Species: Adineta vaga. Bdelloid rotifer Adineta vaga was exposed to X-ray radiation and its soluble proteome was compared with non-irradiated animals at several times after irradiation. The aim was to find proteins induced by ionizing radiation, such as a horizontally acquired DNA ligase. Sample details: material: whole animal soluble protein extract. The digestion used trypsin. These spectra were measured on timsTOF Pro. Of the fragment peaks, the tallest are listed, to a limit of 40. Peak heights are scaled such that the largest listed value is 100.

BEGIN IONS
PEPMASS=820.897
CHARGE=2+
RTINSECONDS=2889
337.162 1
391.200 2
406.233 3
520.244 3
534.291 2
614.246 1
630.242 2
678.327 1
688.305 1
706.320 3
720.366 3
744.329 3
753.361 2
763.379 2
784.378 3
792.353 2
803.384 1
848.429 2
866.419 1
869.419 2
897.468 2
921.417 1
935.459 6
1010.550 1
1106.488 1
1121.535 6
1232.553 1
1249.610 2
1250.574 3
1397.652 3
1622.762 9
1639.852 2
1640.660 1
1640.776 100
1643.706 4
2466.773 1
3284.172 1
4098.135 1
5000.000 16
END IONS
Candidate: DKFEWSQWQSATK
Match probability: 0.90
Formula: C75H105N19O23
Calculated monoisotopic mass: 1639.7631 Da
Matched intensity: 70%
Cleavages seen: 9 of 12
Measured neutral mass: 1639.779 Da
Order taken from the database: S10-K13
Ion assignments: y4 (406.233), y5 +Q (534.291), y6 +W (720.366), y7 +Q (848.429), y8 +S (935.459), y9 +W (1121.535), y10 +E (1250.574), y11 +F (1397.652), y12²⁺ +K (763.379), b3 +DKF (391.200), b4 +E (520.244), b5 +W (706.320), b7 +SQ (921.417), y10-H2O (1232.553), b5-H2O (688.305), a5 (678.327), prec (1640.776)